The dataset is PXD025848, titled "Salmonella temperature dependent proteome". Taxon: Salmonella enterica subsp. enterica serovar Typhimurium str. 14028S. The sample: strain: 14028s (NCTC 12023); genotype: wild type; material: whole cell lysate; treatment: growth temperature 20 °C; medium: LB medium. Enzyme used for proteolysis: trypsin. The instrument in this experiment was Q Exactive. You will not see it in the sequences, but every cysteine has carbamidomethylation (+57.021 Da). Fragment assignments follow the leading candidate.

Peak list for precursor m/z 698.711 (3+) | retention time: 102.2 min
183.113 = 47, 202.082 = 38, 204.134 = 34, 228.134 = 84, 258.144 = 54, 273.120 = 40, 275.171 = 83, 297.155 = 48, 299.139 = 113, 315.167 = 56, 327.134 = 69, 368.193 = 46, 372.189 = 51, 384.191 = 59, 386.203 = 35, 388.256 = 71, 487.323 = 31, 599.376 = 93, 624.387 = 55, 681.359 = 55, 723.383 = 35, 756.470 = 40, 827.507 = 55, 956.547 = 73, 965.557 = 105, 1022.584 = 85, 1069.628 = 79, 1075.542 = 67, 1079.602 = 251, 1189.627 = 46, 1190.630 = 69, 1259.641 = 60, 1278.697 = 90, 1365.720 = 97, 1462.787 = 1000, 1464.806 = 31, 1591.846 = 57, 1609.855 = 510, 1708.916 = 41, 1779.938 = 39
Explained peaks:
- 204.134: y2+
- 275.171: y3+
- 388.256: y4+
- 487.323: y5+
- 624.387: y6+
- 965.557: y9+
- 1022.584: y10+
- 1079.602: y11+
- 1278.697: y13+
- 1365.720: y14+
- 1462.787: y15+
- 1609.855: y16+
- 1708.916: y17+
- 1779.938: y18+
- 228.134: b2+
- 315.167: b3+
- 386.203: b4+
- 258.144: y3-NH3+
- 1190.630: y12-NH3+
- 723.383: y15-NH3++
- 1591.846: y16-H2O+
- 297.155: b3-H2O+
- 368.193: b4-H2O+
- 202.082: internal-NS
- 273.120: internal-NSA
- 372.189: internal-NSAV
- 384.191: internal-PSAQ
Candidates, best first:
1. LNSAVFPSAQGGPLMHVIAGK: high
PTMs: none
Elemental formula: C94H152N26O26S
Matched intensity: 79%
Backbone bonds with an ion: 15 of 20